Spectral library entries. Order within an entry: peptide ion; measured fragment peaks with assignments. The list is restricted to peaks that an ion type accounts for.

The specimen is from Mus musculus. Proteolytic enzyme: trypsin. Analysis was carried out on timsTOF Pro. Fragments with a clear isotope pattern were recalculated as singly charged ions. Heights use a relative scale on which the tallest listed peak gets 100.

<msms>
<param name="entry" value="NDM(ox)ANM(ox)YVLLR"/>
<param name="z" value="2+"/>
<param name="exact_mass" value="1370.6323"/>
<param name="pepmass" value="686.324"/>
<mass_to_charge>288.2003 377.1114 401.2843 500.3550 663.4180 746.4559 810.4507 860.4958 924.4939 931.5318 995.5311 1078.5638 1125.5488 1142.5635 1257.5917</mass_to_charge>
<abundance>15 44 58 43 63 32 62 48 100 56 47 28 16 42 50</abundance>
<label>"y2" "b3" "y3" "y4" "y5" "y6-CH4SO" "y6" "y7-CH4SO" "y7" "y8-CH4SO" "y8" "y9-CH4SO" "y9-NH3" "y9" "y10"</label>
</msms>
Confidence: firm, 99%